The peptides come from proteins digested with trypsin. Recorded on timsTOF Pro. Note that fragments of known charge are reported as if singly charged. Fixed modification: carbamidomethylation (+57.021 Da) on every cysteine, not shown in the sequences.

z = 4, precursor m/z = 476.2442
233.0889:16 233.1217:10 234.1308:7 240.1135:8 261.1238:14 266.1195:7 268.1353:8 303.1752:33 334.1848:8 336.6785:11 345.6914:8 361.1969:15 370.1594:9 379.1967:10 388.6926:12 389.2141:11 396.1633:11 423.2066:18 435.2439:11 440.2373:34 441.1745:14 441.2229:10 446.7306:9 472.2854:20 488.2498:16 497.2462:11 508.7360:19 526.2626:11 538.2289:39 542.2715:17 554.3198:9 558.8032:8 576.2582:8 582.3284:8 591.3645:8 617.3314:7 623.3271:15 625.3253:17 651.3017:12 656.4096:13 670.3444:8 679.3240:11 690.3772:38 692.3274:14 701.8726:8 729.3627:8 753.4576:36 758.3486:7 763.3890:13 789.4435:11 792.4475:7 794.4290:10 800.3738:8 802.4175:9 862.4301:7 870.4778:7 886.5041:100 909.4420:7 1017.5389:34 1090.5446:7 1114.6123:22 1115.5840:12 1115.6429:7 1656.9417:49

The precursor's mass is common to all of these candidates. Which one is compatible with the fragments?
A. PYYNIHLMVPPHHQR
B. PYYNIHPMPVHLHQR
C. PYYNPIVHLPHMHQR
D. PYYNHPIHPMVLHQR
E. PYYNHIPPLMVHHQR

Answer: B
Matched fragment ions of the b and y series: 8 for A, 13 for B, 5 for C, 6 for D and 7 for E.

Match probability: 99%
Marked peaks: 261.1238 [b2] | 303.1752 [y2] | 334.1848 [internal-PVH] | 345.6914 [y5++] | 423.2066 [y3-NH3] | 435.2439 [y7-NH3++] | 440.2373 [y3] | 441.1745 [internal-YYN] | 488.2498 [b12+++] | 508.7360 [b8++] | 538.2289 [b4] | 651.3017 [b5] | 690.3772 [y5] | 789.4435 [y6] | 886.5041 [y7] | 1017.5389 [y8] | 1114.6123 [y9]